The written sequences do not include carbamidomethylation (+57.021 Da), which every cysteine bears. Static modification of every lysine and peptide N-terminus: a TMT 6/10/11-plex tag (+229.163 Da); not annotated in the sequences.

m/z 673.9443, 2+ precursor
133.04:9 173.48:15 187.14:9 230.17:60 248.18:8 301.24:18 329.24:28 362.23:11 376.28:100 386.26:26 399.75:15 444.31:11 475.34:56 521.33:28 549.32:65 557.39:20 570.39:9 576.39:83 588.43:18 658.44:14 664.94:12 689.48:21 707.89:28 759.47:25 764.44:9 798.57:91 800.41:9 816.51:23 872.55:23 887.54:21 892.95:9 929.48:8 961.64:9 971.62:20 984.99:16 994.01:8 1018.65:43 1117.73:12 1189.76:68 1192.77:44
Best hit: VGYPLLVK
Assignment confidence: 99%
Modifications: only the fixed ones
Formula: C60[13C]8H113N11[15N]2O14
Intensity explained: 56%
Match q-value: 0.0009
Protein's organism: Chlamydomonas reinhardtii
Precursor neutral mass: 1345.874 Da
Fragment assignments: 230.17: intact tag | 301.24: a1 | 329.24: b1 | 376.28: y1 | 386.26: b2 | 475.34: y2 | 521.33: a3 | 549.32: b3 | 588.43: y3 | 664.94: p-H2O^2 | 759.47: b5 | 798.57: y5 | 872.55: b6 | 961.64: y6 | 971.62: b7 | 1018.65: y7

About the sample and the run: Sample origin: Chlamydomonas reinhardtii. Sample details: material: extracellular vesicles from culture medium. The proteins were cleaved with trypsin. Acquired on Orbitrap Fusion with HCD.